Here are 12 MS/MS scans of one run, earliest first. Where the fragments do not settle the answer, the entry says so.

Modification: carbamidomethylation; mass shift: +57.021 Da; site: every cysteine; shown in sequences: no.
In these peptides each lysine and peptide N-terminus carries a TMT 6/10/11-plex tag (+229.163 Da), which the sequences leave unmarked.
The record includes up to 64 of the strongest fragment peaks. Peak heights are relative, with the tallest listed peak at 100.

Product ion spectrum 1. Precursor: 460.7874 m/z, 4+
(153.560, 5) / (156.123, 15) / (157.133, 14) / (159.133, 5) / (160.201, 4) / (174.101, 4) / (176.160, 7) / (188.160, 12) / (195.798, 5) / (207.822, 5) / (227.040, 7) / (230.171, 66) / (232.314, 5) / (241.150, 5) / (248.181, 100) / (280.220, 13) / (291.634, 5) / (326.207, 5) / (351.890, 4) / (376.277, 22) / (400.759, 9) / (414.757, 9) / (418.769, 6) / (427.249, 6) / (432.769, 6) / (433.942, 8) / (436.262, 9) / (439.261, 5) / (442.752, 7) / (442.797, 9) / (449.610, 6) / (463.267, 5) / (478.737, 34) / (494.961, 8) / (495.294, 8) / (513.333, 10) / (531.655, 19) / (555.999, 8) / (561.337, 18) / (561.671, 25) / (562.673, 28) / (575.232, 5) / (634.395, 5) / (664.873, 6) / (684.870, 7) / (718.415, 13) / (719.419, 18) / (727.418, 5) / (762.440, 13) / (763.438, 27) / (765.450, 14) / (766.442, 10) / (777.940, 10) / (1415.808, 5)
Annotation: none made
Likeliest peptide: unknown

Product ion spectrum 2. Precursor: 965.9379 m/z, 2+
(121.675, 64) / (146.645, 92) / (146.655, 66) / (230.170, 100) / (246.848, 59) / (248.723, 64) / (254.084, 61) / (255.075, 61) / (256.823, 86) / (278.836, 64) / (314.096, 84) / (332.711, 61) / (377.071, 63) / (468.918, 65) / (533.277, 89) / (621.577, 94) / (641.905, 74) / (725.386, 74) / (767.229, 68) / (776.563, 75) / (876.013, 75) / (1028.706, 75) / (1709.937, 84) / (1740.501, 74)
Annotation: b3 533.277, whole tag 230.170
Likeliest peptide: DSTISNESSQSCSSGR
Confidence: tentative

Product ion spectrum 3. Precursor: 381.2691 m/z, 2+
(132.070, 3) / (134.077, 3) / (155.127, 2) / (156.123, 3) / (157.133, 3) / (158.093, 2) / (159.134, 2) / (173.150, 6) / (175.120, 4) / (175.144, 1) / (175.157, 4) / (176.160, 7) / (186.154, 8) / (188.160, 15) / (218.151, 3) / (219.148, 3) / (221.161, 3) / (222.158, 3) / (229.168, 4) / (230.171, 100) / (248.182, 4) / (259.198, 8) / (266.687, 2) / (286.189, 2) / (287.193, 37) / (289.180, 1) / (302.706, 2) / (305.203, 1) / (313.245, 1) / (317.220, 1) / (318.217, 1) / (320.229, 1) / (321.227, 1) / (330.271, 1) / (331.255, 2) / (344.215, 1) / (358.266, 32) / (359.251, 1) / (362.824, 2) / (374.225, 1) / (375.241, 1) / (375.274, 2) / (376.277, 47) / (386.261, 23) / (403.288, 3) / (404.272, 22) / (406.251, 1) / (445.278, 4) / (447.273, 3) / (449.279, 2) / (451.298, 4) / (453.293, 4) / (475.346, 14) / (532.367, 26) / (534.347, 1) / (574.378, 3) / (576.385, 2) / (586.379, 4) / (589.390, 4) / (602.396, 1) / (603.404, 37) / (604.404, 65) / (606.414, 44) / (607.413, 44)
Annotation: none made
Likeliest peptide: no confident match

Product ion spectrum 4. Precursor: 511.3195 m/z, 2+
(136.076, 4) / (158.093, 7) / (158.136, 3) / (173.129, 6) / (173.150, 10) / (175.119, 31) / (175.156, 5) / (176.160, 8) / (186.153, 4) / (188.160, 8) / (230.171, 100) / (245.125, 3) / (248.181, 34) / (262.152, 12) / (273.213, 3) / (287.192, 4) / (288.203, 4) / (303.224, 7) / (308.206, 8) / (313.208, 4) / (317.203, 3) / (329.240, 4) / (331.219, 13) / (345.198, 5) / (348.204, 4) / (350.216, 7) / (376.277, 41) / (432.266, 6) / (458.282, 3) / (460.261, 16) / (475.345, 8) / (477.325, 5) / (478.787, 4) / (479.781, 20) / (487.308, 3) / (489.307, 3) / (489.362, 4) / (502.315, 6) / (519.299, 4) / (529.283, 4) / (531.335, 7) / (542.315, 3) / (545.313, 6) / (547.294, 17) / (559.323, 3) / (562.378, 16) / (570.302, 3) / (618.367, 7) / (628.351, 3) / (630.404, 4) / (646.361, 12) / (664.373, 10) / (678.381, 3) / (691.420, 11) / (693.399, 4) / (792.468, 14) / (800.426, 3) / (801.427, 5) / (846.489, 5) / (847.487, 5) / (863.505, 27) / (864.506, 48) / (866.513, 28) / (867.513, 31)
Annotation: none made
Likeliest peptide: no peptide assigned

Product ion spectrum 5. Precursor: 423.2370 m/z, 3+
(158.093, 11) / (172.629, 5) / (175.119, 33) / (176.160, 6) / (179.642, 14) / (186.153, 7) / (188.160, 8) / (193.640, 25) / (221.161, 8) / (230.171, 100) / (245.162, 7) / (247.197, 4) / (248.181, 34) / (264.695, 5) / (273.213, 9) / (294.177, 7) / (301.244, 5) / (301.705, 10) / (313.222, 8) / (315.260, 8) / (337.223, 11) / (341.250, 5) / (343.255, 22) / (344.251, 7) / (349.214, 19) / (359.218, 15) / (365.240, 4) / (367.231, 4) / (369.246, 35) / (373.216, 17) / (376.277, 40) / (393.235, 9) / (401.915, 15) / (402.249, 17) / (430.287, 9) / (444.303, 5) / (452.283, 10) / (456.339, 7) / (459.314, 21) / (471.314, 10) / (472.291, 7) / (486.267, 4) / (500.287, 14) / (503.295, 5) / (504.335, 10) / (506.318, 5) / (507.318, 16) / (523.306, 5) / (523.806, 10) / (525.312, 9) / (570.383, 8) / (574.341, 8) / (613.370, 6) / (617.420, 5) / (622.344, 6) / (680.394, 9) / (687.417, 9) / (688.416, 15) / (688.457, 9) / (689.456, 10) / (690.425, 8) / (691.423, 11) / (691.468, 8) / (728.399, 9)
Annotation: none made
Likeliest peptide: none found

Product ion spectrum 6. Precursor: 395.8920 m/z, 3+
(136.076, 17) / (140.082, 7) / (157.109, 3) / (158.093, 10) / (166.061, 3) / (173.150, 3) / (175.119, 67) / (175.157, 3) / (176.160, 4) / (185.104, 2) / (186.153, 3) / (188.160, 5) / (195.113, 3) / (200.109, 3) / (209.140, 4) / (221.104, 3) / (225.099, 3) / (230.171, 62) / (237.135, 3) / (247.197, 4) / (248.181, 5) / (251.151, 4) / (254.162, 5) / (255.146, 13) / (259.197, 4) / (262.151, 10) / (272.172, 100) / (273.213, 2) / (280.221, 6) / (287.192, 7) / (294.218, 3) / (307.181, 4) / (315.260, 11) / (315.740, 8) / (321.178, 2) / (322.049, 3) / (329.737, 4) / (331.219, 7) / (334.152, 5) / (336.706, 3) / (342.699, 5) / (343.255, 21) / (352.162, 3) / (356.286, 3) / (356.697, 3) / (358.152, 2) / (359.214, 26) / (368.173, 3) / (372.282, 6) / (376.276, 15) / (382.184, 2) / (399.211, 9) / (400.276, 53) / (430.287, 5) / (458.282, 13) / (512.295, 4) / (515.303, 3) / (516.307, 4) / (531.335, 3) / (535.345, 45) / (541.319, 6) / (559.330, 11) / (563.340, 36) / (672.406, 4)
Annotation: y1 175.119, y2 272.172, b1 343.255, b2 400.276, b3 563.340, y1-H2O 157.109, y1-NH3 158.093, y2-H2O 254.162, y2-NH3 255.146, a1 315.260, a2 372.282, a3 535.345, internal-HV-CO 209.140, internal-HV 237.135, internal-HVD 352.162, internal-GYH 358.152, Imm-Y 136.076, whole tag 230.171
Likeliest peptide: LGYHVDPR
Confidence: doubtful

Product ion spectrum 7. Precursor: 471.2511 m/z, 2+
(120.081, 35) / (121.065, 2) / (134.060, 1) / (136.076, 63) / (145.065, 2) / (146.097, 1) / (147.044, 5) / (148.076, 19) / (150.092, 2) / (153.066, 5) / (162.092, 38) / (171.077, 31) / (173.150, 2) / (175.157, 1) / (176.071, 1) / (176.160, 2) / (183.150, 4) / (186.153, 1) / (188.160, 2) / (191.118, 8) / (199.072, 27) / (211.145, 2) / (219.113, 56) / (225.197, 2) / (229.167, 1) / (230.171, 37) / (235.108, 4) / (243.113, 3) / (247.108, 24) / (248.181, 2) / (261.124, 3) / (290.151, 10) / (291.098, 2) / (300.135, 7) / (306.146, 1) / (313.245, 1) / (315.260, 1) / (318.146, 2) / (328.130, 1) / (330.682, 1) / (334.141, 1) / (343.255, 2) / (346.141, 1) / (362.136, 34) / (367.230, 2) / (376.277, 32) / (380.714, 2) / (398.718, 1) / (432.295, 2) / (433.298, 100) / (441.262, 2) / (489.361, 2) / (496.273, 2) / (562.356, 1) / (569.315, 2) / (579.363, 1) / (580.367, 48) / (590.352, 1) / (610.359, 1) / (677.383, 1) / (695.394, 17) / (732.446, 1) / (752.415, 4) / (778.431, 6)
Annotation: none made
Likeliest peptide: no peptide assigned

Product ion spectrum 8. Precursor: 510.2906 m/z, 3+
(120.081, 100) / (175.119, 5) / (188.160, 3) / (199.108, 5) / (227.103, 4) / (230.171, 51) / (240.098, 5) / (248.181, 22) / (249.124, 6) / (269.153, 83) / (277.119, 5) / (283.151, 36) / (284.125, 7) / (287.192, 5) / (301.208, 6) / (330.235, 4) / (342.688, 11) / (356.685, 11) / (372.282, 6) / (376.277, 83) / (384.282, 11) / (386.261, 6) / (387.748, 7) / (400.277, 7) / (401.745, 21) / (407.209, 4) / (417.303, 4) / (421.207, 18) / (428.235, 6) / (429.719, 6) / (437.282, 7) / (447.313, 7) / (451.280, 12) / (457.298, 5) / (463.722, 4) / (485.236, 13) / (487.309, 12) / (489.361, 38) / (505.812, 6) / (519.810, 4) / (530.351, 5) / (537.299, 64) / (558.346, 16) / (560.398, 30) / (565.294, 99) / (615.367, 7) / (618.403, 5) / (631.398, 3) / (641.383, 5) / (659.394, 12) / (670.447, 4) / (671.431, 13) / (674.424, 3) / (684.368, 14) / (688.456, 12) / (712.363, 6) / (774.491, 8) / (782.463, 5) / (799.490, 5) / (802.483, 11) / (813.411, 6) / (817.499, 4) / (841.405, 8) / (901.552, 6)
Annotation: none made
Likeliest peptide: no peptide assigned

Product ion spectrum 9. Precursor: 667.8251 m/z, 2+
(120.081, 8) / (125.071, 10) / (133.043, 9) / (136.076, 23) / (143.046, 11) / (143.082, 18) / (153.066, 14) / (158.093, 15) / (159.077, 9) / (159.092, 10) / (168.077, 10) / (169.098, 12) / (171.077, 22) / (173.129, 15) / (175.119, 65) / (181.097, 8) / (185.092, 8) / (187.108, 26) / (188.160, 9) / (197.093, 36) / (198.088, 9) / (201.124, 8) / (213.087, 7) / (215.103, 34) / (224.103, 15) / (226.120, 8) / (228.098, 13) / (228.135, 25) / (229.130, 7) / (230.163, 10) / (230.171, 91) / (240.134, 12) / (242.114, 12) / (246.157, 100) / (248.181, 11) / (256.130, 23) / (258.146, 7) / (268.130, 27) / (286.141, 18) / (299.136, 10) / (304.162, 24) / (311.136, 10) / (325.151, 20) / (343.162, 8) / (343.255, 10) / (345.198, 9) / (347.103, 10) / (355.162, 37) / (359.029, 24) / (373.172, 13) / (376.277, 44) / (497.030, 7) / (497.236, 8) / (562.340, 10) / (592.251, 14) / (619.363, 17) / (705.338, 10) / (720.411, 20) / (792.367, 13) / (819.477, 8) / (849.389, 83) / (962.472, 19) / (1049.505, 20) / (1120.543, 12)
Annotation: none made
Likeliest peptide: not identified

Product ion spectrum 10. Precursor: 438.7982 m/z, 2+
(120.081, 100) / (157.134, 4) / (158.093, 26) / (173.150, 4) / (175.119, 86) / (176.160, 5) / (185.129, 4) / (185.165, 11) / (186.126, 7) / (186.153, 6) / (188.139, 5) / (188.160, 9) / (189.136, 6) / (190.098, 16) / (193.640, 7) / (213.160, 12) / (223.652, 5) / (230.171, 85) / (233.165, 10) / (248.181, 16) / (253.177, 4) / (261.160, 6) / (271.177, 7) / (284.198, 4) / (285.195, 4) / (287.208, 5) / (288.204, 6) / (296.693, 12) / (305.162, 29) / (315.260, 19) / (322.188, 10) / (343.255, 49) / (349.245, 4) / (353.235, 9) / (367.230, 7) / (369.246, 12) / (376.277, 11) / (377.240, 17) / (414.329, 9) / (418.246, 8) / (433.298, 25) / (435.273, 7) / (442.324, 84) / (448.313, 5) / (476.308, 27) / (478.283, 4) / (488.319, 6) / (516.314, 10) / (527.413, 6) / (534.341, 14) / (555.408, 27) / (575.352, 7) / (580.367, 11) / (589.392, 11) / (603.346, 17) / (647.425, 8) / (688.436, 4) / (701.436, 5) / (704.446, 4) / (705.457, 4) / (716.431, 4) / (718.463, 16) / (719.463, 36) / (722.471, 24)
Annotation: none made
Likeliest peptide: none found

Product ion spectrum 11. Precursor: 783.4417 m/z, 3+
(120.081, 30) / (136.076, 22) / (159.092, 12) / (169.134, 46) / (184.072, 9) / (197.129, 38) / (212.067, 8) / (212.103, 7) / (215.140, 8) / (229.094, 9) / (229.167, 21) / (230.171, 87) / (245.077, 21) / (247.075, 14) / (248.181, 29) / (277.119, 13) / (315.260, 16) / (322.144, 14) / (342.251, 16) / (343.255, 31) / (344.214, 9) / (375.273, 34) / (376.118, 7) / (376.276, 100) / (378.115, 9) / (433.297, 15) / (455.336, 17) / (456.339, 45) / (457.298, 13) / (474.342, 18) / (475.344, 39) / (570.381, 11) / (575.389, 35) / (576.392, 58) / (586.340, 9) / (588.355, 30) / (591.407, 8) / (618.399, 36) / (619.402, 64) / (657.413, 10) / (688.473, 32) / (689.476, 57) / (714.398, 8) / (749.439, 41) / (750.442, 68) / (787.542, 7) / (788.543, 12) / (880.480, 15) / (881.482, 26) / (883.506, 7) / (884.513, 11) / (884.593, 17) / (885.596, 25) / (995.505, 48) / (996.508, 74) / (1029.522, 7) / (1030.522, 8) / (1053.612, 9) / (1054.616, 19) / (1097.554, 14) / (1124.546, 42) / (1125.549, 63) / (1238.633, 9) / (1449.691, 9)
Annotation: y1 376.276, y2 433.297, b3 586.340, b4 714.398, b6 1029.522, Imm-F 120.081, Imm-Y 136.076, Imm-W 159.092, whole tag 230.171, b6 isotope 1030.522
Likeliest peptide: DIQQWEYVPLGPFLGK
Confidence: doubtful
Next best: GVAISTYAKYCYHK (doubtful)
Different peptides fit this precursor.
Further peaks fit a co-eluting peptide: NLISPELGVVFFNVPDK (3+, m/z 782.79): b2 457.298, b3 570.381, y3 588.355, b4 657.413, b6 883.506, b8 1053.612

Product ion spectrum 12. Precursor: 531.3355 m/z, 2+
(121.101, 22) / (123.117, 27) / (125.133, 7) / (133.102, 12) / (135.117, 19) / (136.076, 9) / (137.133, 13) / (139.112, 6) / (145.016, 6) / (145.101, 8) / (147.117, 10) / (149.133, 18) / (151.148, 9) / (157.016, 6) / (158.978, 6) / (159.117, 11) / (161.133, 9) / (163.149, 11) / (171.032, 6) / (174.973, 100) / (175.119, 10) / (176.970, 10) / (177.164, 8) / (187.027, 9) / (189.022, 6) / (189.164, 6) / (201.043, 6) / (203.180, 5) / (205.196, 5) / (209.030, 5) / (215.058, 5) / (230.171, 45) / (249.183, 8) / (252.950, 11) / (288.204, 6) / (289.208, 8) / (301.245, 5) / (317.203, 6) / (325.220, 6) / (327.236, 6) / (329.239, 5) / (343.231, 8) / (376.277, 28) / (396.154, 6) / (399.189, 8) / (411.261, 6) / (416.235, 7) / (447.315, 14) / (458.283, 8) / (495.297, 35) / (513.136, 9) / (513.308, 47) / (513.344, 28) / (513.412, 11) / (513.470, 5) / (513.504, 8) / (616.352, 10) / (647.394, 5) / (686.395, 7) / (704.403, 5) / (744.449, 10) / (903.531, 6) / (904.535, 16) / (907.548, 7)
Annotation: none made
Likeliest peptide: no reliable match

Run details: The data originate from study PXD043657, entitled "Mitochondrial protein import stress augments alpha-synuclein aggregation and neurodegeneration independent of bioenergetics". Sample organism: Mus musculus. Sample details: material: spinal cord, Triton X-100 insoluble fraction; extract: 0.5% Triton X-100 insoluble fraction. Digestion was done with trypsin. Analysis was carried out on Orbitrap Fusion Lumos.